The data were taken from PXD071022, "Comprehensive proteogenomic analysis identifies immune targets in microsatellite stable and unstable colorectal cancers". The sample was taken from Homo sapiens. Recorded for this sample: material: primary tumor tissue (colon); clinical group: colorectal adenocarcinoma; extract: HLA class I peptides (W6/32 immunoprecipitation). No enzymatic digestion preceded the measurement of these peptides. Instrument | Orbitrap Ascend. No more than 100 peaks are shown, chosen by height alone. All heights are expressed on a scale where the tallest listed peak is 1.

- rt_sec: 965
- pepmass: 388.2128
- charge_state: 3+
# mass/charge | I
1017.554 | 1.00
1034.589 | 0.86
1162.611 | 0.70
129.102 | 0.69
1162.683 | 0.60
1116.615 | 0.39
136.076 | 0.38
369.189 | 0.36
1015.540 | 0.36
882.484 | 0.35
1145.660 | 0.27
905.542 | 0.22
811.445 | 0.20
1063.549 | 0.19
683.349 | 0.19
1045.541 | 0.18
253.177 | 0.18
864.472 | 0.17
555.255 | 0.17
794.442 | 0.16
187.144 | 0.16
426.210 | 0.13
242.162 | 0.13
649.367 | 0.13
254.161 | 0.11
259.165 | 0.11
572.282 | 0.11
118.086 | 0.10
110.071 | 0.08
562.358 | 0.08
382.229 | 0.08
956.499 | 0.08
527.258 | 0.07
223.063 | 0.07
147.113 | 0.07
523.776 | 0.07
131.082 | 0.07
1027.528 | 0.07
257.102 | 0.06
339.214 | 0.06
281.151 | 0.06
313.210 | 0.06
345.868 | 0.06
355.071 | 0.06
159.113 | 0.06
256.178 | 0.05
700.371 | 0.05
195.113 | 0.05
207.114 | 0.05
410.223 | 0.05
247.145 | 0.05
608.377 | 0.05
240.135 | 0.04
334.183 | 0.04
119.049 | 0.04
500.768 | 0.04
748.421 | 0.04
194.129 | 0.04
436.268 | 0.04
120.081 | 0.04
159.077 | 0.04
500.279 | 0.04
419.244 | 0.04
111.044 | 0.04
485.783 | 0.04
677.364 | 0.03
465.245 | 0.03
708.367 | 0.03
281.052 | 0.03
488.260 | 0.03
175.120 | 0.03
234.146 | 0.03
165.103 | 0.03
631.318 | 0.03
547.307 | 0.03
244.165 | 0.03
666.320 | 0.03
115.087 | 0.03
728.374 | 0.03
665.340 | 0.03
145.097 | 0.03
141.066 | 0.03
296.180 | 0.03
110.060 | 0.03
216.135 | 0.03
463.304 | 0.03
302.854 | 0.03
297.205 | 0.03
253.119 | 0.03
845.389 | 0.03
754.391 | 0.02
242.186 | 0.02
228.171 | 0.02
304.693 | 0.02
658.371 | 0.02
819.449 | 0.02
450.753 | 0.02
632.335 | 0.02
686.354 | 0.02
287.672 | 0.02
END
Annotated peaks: 118.086 is y1, 281.151 is y2, 608.377 is y5, 304.693 is y5^2, 794.442 is y7, 254.161 is b2, 369.189 is b3, 426.210 is b4, 555.255 is b5, 683.349 is b6, 811.445 is b7, 882.484 is b8, 1045.541 is b9, 296.180 is y5-NH3^2, 665.340 is b6-H2O, 666.320 is b6-NH3, 864.472 is b8-H2O, 1027.528 is b9-H2O, 527.258 is a5, 1017.554 is a9, 136.076 is imm(Y)
First choice: RPDGEKKAYV
Assignment confidence: 99%
Alternatives: nothing close
Chemical formula: C51H83N15O16
Precursor mass error: +2.0 ppm
Bonds covered: 8 of 9
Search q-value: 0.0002
Protein match: Large ribosomal subunit protein uL23 (RPL23A, P62750)
Protein positions: 129-138
Organism: Homo sapiens
Neutral mass: 1161.617 Da
Order not fixed by the main ion series: R1-P2